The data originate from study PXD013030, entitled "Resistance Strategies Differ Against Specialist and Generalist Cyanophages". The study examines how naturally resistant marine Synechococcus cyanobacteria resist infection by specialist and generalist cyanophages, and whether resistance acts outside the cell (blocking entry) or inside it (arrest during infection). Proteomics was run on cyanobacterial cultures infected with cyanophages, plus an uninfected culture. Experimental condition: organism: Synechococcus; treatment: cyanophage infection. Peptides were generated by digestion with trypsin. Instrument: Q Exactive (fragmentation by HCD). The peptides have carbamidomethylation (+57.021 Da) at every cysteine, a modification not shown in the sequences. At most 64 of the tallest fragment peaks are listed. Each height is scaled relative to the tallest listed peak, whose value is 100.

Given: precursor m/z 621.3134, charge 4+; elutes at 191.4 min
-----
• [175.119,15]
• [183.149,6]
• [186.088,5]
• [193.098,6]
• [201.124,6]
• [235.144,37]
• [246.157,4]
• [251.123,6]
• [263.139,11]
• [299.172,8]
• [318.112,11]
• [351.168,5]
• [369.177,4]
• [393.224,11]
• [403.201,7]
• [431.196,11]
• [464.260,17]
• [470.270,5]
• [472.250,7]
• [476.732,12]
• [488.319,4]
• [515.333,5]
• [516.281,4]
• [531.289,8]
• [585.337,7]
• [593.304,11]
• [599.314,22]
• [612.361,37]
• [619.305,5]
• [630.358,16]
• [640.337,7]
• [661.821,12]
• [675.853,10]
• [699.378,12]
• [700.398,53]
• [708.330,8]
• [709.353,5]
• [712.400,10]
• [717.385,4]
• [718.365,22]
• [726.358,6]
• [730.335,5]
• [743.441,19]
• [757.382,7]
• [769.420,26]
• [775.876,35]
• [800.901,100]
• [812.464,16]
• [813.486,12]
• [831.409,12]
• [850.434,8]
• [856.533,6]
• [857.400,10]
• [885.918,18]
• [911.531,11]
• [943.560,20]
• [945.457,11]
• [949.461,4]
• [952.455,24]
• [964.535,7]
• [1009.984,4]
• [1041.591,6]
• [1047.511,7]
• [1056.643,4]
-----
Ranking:
* ARLEELGYDLTREDLDEAFAR: confident, 99%
Modifications: none; Theoretical neutral mass: 2481.2136 Da; Precursor error: +4.4 ppm; Intensity explained: 32%; Order not shown by the fragments: A1-E4, T11-D14
Ion assignments:
* 175.119 = y1
* 246.157 = y2
* 393.224 = y3
* 464.260 = y4
* 593.304 = y5
* 708.330 = y6
* 661.821 = y11^2
* 718.365 = y12^2
* 775.876 = y13^2
* 857.400 = y14^2
* 885.918 = y15^2
* 470.270 = b4
* 599.314 = b5
* 712.400 = b6
* 769.420 = b7
* 1047.511 = b9
* 831.409 = b14^2
* 945.457 = b16^2
* 1009.984 = b17^2
* 709.353 = y12-H2O^2